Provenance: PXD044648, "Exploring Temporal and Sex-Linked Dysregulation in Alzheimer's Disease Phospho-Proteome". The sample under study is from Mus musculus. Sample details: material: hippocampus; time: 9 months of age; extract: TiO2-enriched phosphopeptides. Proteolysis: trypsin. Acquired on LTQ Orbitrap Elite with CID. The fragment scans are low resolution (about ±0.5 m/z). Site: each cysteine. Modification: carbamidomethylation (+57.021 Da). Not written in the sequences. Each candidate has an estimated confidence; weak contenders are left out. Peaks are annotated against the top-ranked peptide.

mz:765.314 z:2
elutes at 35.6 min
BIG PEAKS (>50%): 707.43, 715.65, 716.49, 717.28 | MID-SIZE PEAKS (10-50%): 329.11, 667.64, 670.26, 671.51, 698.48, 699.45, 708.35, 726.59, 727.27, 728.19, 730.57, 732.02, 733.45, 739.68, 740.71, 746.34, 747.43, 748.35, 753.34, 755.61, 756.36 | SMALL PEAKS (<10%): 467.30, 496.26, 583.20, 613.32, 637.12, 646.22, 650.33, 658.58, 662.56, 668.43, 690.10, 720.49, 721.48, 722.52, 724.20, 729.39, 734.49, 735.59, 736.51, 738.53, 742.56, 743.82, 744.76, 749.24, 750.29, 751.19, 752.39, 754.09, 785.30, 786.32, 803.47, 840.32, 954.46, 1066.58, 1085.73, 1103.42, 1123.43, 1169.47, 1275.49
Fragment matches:
- y3, 329.11
- y4, 496.26
- y5, 583.20
- y6, 670.26
- y13(2+), 671.51
- b7, 690.10
- parent-98(2+), 716.49
- y7, 727.27
- y7 13C, 728.19
- y8-98, 742.56
- b8-18, 785.30
- b8, 803.47
- y8, 840.32
- y9, 954.46
- b12-98, 1103.42
- y11, 1169.47
Proposed peptides:
1. STGDSQNLGSSS[+79.9663]PGR, strong, 90%
2. STGDSQNLGSS[+79.9663]SPGR, very weak, 5%
Modifications: phosphorylation on S12
Formula: C55H93N20O29P
Calculated monoisotopic mass: 1528.6155 Da
Matched intensity: 26%
Backbone bonds with an ion: 9 of 14
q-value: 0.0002
Protein match: Growth arrest-specific protein 7 (Gas7, Q60780)
Position in protein: 97-111
Measured neutral mass: 1528.613 Da
Order not shown by the fragments: S1-T2, G3-D4, S5-Q6, P13-R15